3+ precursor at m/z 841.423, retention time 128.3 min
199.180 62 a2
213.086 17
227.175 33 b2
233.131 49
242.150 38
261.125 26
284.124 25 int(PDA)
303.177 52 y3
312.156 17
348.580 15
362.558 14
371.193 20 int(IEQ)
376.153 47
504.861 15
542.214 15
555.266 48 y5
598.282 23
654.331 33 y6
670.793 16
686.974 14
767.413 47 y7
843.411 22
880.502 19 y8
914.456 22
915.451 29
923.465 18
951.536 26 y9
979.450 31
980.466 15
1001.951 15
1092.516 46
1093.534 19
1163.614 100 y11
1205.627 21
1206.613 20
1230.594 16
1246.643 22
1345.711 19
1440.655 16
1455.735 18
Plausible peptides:
1. LIEQEIENSGVM(+15.99)PDAILVHDGAR (prob. 90%)
Mods: oxidation on M12
Explained intensity: 41%
Protein match: 2-C-methyl-D-erythritol 4-phosphate cytidylyltransferase (ispD, Q8KCU3)
Location: 95-117
Neutral mass: 2521.247 Da

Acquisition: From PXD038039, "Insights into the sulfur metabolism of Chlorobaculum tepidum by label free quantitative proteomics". Species sampled: Chlorobaculum tepidum TLS. Sample conditions: material: whole cell lysate; time: 40 hours post incubation. The peptides result from digestion with trypsin. Ion dissociation was performed by HCD.